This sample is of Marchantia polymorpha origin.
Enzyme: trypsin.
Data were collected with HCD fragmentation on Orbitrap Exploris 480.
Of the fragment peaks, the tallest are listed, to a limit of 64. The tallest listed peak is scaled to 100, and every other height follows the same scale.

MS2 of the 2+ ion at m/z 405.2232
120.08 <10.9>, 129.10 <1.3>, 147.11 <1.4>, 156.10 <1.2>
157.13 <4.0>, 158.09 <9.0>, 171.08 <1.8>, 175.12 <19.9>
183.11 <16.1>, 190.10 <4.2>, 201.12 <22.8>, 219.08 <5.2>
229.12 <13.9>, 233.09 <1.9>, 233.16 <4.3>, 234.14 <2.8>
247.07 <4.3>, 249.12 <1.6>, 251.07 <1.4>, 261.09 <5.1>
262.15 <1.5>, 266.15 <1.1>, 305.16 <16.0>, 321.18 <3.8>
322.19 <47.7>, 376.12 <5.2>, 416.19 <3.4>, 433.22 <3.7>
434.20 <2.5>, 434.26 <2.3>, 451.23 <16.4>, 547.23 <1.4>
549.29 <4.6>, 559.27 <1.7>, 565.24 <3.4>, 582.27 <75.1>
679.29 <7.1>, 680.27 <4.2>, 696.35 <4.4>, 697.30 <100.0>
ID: LFDLSSK
Reliability: 90%
Other contenders: none close
Mods: none; Calculated monoisotopic mass: 808.4331 Da; Order not shown by the fragments: none
Interpreted peaks:
m/z 147.11: y1
m/z 234.14: y2
m/z 321.18: y3
m/z 434.26: y4
m/z 549.29: y5
m/z 696.35: y6
m/z 129.10: y1-H2O
m/z 233.16: a2
m/z 120.08: imm. F